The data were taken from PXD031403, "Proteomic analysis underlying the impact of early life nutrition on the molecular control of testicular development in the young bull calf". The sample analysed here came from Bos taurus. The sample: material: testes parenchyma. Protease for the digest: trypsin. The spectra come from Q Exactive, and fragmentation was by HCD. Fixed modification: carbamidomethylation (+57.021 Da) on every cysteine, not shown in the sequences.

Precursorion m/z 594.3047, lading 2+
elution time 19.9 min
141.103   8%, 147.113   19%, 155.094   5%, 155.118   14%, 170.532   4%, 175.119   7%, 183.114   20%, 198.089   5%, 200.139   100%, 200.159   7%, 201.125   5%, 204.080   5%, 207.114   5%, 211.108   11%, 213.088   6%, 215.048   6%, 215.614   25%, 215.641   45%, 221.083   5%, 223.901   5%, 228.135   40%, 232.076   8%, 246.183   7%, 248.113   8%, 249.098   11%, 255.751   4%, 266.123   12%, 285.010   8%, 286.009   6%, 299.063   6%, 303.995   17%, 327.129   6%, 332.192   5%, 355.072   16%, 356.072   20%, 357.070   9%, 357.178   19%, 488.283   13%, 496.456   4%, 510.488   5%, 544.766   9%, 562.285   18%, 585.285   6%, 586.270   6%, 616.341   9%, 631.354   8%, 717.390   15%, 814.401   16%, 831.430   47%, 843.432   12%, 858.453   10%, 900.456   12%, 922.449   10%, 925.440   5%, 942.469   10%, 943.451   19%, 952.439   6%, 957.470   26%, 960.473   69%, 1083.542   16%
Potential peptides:
1. NLENTQNQVK 99%
PTMs: none; Molecular formula: C48H82N16O19; Error: +0.5 ppm; Intensity explained: 46%; Bonds covered: 7 of 9; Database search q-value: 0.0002; From protein: Uveal autoantigen with coiled-coil domains and ankyrin repeats protein (UACA, Q8HYY4); Residues: 895-904; Measured neutral mass: 1186.595 Da; Order not shown by the fragments: N1-L2, N7-Q8
Peak annotations:
141.103   8% [unassigned], 147.113   19% [y1], 155.094   5% [unassigned], 155.118   14% [unassigned], 170.532   4% [unassigned], 175.119   7% [unassigned], 183.114   20% [unassigned], 198.089   5% [unassigned], 200.139   100% [a2], 200.159   7% [unassigned], 201.125   5% [unassigned], 204.080   5% [unassigned], 207.114   5% [unassigned], 211.108   11% [b2-NH3], 213.088   6% [unassigned], 215.048   6% [unassigned], 215.614   25% [unassigned], 215.641   45% [unassigned], 221.083   5% [unassigned], 223.901   5% [unassigned], 228.135   40% [b2], 232.076   8% [unassigned], 246.183   7% [y2], 248.113   8% [unassigned], 249.098   11% [unassigned], 255.751   4% [unassigned], 266.123   12% [unassigned], 285.010   8% [unassigned], 286.009   6% [unassigned], 299.063   6% [unassigned], 303.995   17% [unassigned], 327.129   6% [unassigned], 332.192   5% [unassigned], 355.072   16% [unassigned], 356.072   20% [unassigned], 357.070   9% [unassigned], 357.178   19% [b3], 488.283   13% [y4], 496.456   4% [unassigned], 510.488   5% [unassigned], 544.766   9% [unassigned], 562.285   18% [unassigned], 585.285   6% [unassigned], 586.270   6% [unassigned], 616.341   9% [y5], 631.354   8% [unassigned], 717.390   15% [y6], 814.401   16% [y7-NH3], 831.430   47% [y7], 843.432   12% [unassigned], 858.453   10% [unassigned], 900.456   12% [unassigned], 922.449   10% [unassigned], 925.440   5% [unassigned], 942.469   10% [y8-H2O], 943.451   19% [y8-NH3], 952.439   6% [unassigned], 957.470   26% [unassigned], 960.473   69% [y8], 1083.542   16% [unassigned]